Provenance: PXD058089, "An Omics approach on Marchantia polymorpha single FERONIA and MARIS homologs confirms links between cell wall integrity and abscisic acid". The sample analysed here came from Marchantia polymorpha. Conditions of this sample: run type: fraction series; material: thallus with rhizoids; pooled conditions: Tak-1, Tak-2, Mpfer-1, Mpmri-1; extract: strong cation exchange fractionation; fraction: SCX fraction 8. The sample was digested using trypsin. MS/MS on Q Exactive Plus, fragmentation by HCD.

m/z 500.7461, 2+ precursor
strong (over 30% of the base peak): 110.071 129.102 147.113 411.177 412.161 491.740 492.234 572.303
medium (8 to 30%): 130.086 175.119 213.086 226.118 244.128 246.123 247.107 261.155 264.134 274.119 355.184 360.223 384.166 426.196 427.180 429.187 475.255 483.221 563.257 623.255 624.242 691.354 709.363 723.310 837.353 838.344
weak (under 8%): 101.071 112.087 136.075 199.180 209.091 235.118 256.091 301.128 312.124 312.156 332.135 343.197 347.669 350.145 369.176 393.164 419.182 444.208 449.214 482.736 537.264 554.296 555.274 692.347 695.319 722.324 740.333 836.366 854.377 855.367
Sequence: QYHPDVNK
Confidence: confident
Close rivals: none close
Mods: none
Molecular formula: C44H65N13O14
Monoisotopic mass: 999.4774 Da
Precursor error: +0.3 ppm
Neutral mass: 999.478 Da
Peak labels:
y1	147.113
y2	261.155
y3	360.223
y4	475.255
y5	572.303
y6	709.363
y6++	355.184
b3	429.187
b6	740.333
b7	854.377
y1-H2O	129.102
y1-NH3	130.086
y2-NH3	244.128
y3-NH3	343.197
y5-H2O	554.296
y5-NH3	555.274
y6-H2O	691.354
b2-H2O	274.119
b3-H2O	411.177
b3-NH3	412.161
b5-H2O	623.255
b5-NH3	624.242
b6-H2O	722.324
b6-NH3	723.310
b7-H2O	836.366
b7-NH3	837.353
b7-NH3++	419.182
a1	101.071
a2	264.134
p-H2O++	491.740
p-NH3++	492.234
int(PD)	213.086
int(HP)	235.118
int(YH)	301.128
int(PDV)	312.156
int(HPD)	350.145
int(PDVN)	426.196
int(HPDV)	449.214
imm H	110.071
imm Y	136.075